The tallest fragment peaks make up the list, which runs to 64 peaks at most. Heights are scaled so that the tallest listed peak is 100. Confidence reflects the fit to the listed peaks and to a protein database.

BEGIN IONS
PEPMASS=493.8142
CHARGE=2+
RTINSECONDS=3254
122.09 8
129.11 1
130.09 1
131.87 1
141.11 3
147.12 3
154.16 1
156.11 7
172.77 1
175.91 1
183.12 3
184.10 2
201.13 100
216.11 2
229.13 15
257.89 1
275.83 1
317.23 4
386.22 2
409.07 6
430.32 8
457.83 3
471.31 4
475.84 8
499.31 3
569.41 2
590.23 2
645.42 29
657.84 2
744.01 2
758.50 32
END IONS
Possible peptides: {"(+42.01)-SVLSKLGLK": "60%"}
Measured neutral mass: 985.614 Da
Assignments:
m/z 758.50: y7

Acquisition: The sample under study is from Homo sapiens. Spectra were acquired by HCD fragmentation.